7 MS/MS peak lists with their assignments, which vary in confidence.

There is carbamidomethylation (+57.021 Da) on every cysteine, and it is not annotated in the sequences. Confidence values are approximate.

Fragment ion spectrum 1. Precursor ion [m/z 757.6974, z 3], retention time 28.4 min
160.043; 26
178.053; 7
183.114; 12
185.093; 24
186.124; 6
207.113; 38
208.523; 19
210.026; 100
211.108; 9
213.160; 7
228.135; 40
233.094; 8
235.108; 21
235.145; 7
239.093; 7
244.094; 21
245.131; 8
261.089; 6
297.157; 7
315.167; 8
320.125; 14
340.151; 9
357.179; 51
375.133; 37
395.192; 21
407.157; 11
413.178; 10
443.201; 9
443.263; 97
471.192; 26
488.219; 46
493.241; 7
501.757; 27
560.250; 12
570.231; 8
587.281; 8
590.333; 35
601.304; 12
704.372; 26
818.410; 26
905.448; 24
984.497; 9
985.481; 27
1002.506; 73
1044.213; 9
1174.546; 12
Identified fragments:
315.167 y3
443.263 y4
590.333 y5
704.372 y6
818.410 y7
905.448 y8
1002.506 y9
501.757 y9^2
1174.546 y11
228.135 b2
357.179 b3
488.219 b4
601.304 b5
186.124 y2-H2O
297.157 y3-H2O
984.497 y9-H2O
985.481 y9-NH3
493.241 y9-NH3^2
211.108 b2-NH3
340.151 b3-NH3
471.192 b4-NH3
185.093 int PS
207.113 int SF-CO
213.160 int IV
233.094 int EM-CO
235.108 int SF
244.094 int NE
245.131 int MI
261.089 int EM
320.125 int FGD
375.133 int NEM
407.157 int SFGD
413.178 int PSNN
560.250 int PSNNF
Likeliest peptide: LNEMIVYSFGDPSNNFKE(-18.01)GK (weak)
Precursor neutral mass: 2270.070 Da

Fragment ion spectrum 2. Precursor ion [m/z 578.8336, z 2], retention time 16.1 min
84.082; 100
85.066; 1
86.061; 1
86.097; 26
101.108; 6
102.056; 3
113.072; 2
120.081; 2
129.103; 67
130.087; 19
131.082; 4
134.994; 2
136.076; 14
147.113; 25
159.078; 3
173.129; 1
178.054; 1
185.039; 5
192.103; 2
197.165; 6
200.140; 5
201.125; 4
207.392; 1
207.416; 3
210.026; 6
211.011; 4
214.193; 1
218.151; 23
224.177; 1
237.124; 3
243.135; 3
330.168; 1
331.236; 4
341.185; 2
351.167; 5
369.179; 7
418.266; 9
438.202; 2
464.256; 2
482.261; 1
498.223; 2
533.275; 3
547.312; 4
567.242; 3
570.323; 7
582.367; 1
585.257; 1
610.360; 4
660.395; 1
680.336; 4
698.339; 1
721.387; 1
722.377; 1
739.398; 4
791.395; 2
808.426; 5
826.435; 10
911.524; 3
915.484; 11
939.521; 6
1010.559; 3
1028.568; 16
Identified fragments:
147.113 y1
218.151 y2
331.236 y3
418.266 y4
547.312 y5
660.395 y6
915.484 y9
1028.568 y10
610.360 b6
739.398 b7
826.435 b8
939.521 b9
1010.559 b10
129.103 y1-H2O
130.087 y1-NH3
200.140 y2-H2O
201.125 y2-NH3
224.177 b2-H2O
721.387 b7-H2O
722.377 b7-NH3
808.426 b8-H2O
101.108 a1
214.193 a2
582.367 a6
911.524 a9
570.323 prec-NH3^2
131.082 int GT-CO
159.078 int GT
243.135 int LE
330.168 int LES
369.179 int LD(-18.01)GT
84.082 imm(K-NH3)
86.097 imm(L/I)
102.056 imm(E)
Likeliest peptide: KLD(-18.01)GTLESLAK (weak) / KLDGT(-18.01)LESLAK (very weak)
The doubt is over which residue is modified.
Precursor neutral mass: 1155.653 Da

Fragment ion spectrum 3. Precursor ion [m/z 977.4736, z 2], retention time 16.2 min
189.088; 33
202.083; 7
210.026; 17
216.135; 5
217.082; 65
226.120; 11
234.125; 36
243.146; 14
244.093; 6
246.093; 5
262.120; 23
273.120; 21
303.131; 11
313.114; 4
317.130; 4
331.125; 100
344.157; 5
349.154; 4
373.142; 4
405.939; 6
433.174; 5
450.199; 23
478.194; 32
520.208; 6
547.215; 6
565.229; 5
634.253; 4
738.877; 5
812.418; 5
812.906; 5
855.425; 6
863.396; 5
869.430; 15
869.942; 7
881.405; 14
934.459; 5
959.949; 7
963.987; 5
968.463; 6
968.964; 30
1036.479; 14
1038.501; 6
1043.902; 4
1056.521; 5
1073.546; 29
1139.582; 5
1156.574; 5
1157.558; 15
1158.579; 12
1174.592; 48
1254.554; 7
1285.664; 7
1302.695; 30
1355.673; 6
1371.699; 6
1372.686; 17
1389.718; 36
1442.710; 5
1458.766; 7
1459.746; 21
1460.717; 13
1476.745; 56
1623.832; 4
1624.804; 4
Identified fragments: nothing assigned
Likeliest peptide: unidentified
Precursor neutral mass: 1952.933 Da

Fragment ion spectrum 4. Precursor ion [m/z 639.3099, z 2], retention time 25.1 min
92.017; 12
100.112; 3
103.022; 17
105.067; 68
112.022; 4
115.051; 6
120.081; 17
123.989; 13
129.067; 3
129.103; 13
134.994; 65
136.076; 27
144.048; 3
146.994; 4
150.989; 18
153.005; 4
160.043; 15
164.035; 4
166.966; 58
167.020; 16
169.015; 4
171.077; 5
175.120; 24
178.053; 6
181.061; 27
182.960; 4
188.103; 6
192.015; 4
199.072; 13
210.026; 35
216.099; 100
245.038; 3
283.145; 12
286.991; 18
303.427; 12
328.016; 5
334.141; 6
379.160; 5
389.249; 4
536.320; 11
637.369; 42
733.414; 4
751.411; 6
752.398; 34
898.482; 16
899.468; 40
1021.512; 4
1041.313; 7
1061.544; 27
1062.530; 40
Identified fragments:
175.120 y1
389.249 y3
536.320 y4
637.369 y5
752.398 y6
899.468 y7
1062.530 y8
216.099 b2
379.160 b3
199.072 b2-NH3
188.103 a2
120.081 imm(F)
136.076 imm(Y)
Likeliest peptide: SQYFN(+0.98)TFTLR (very strong)
Precursor neutral mass: 1276.605 Da

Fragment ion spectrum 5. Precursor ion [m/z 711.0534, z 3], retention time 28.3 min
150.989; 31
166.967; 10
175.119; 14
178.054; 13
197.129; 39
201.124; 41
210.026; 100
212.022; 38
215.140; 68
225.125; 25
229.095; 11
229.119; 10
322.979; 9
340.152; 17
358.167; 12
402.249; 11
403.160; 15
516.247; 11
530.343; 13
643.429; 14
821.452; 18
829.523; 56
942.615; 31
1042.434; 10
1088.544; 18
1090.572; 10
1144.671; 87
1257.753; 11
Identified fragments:
175.119 y1
402.249 y3
530.343 y4
643.429 y5
829.523 y7
942.615 y8
1144.671 y10
1257.753 y11
358.167 b3
821.452 y15-H2O^2
225.125 b2-H2O
340.152 b3-H2O
215.140 a2
201.124 int LS
229.095 int NN
229.119 int LD
403.160 int SSNN
Likeliest peptide: ELDLSSNNISDISVLKNLR isolated at M+1 (very strong)
Precursor neutral mass: 2130.138 Da (M+1 peak)

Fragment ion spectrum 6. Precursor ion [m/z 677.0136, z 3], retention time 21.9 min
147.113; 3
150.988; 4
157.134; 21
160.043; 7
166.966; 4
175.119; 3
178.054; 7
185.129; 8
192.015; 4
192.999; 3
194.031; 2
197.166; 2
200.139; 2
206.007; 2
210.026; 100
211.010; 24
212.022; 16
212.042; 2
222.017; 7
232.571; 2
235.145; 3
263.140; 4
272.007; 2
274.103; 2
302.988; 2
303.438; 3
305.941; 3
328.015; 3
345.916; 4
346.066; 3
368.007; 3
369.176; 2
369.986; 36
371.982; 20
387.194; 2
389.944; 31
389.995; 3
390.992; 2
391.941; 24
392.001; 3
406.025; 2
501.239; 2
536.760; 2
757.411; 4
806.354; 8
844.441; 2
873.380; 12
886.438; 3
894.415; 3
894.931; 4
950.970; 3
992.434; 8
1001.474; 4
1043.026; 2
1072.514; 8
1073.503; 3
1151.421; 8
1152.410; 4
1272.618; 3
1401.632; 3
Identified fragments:
147.113 y1
873.380 y7
1001.474 y8
501.239 y8^2
1072.514 y9
536.760 y9^2
1272.618 y11
894.415 y16^2
950.970 y17^2
757.411 b7
844.441 b8
Likeliest peptide: KLDGTLESLAKNSW(+31.99)SGYK (very weak)
Precursor neutral mass: 2028.019 Da

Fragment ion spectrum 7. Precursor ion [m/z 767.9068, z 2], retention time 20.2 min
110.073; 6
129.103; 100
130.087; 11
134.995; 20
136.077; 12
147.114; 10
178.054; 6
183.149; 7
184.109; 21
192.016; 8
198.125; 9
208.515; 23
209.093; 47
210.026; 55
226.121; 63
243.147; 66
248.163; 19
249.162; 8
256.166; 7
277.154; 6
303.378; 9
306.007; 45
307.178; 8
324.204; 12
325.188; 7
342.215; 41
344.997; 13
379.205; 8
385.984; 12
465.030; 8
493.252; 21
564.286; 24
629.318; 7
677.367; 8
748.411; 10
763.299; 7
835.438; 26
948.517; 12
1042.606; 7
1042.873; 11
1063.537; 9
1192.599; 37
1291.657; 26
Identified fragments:
147.114 y1
248.163 y2
379.205 y3
493.252 y4
564.286 y5
677.367 y6
748.411 y7
835.438 y8
948.517 y9
1063.537 y10
1192.599 y11
1291.657 y12
243.147 b2
342.215 b3
129.103 y1-H2O
130.087 y1-NH3
226.121 b2-NH3
324.204 b3-H2O
325.188 b3-NH3
256.166 int ALA
Likeliest peptide: NKVEDISALANMTK isolated at M+1 (very strong)
Precursor neutral mass: 1533.799 Da (M+1 peak)

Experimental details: The digestion used trypsin. Fragment spectra were generated by HCD and measured on Q Exactive HF.